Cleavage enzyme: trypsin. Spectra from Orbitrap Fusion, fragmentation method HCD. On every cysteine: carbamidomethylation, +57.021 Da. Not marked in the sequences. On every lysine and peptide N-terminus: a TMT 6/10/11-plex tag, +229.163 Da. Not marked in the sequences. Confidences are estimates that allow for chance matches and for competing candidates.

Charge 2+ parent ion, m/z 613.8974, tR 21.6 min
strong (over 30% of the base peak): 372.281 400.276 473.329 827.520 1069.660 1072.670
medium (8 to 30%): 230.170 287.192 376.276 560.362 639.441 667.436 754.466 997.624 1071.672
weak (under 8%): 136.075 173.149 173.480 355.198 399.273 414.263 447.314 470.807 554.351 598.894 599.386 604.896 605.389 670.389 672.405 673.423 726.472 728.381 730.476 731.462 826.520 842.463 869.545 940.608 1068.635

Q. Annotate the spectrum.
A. 230.170 [intact tag]; 287.192 [b1]; 355.198 [int(PGIS)]; 372.281 [a2]; 376.276 [y1]; 400.276 [b2]; 414.263 [y6++]; 470.807 [y7++]; 473.329 [y2]; 554.351 [b4]; 560.362 [y3]; 604.896 [parent-H2O++]; 605.389 [parent-NH3++]; 639.441 [a5]; 667.436 [b5]; 726.472 [a6]; 754.466 [b6]; 827.520 [y6]; 940.608 [y7]

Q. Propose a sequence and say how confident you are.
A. {"GLPGISPK": "99%"}

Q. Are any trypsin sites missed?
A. It has none.

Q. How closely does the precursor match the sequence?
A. We calculate m/z 613.8973, so the error is +0.2 ppm.

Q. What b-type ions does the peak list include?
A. b1, b2, b4, b5 and b6.